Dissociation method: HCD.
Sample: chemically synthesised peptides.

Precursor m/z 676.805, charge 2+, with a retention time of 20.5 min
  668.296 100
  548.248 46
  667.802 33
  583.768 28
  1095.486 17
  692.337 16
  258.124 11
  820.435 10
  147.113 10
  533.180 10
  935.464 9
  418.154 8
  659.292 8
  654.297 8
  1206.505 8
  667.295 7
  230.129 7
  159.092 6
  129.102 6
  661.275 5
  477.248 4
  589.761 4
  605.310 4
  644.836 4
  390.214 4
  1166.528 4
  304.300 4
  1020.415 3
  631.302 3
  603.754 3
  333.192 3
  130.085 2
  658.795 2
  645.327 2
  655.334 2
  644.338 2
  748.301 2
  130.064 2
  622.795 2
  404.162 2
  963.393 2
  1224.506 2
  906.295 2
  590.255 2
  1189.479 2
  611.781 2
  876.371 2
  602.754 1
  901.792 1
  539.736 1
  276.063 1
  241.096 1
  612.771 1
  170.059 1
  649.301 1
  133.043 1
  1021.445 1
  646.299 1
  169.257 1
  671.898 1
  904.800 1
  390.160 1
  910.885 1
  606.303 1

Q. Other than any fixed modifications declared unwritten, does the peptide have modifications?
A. Yes. Modification list: carbamidomethylation on C3.

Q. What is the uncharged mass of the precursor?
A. The value is 1351.595 Da, the product of (m/z − 1.00728) and 2.

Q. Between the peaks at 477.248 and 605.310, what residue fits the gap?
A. gap=128.062; residue=glutamine (Q); residue mass=128.059

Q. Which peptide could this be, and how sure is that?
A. WAC(cam)DKSQSGWK
Match probability: 99%
Other possibilities: none close

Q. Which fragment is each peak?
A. 129.102 (y1-H2O); 130.085 (y1-NH3); 133.043 (immonium C(cam)); 147.113 (y1); 159.092 (immonium W); 230.129 (a2); 258.124 (b2); 276.063 (C(cam)D internal); 333.192 (y2); 390.160 (a3); 390.214 (y3); 404.162 (C(cam)DK internal); 418.154 (b3); 477.248 (y4); 533.180 (b4); 539.736 (y9-NH3^2); 548.248 (y9^2); 583.768 (y10^2); 603.754 (b10^2); 605.310 (y5); 661.275 (b5); 667.802 (parent-H2O^2); 668.296 (parent-NH3^2); 692.337 (y6); 748.301 (b6); 820.435 (y7); 876.371 (b7); 935.464 (y8); 963.393 (b8); 1020.415 (b9); 1095.486 (y9); 1166.528 (y10); 1189.479 (b10-NH3); 1206.505 (b10)

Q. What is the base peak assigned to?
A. The peak at m/z 668.296 is parent-NH3^2: the whole peptide after loss of ammonia.

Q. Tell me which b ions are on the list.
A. b2, b3, b4, b5, b6, b7, b8, b9 and b10.

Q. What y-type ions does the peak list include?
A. y1, y2, y3, y4, y5, y6, y7, y8, y9 and y10.

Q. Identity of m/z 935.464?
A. The peak at m/z 935.464 is assigned to y8, which represents the last 8 residues (DKSQSGWK), charge 1+.